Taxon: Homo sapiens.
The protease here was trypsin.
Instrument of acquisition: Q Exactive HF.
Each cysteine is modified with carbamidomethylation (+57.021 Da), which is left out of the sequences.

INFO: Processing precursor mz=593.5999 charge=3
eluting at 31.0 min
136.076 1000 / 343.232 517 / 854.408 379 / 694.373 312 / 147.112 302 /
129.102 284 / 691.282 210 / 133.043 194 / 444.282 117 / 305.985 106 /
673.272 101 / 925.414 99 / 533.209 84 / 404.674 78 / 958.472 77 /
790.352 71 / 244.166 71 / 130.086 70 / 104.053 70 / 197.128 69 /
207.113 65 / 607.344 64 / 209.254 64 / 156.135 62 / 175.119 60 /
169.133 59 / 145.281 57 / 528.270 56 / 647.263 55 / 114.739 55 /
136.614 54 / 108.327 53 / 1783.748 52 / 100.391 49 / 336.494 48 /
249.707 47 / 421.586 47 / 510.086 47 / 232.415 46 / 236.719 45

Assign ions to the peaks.
mz,ion
147.11,y1
343.23,y3
444.28,y4
607.34,y5
694.37,y6
854.41,y7
533.21,b4
691.28,b6
129.10,y1-H2O
130.09,y1-NH3
673.27,b6-H2O
790.35,b7-CH4SO
169.13,int(PV-CO)
197.13,int(PV)
104.05,imm(M)
133.04,imm(C(cam))
136.08,imm(Y)

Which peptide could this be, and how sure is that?
NRM[Oxidation]DGTYACSYTPVK
Confidence: 0.99

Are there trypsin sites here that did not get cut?
Missed sites: 1, after R2.

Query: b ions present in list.
b4 and b6.

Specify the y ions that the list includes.
y1, y3, y4, y5, y6 and y7.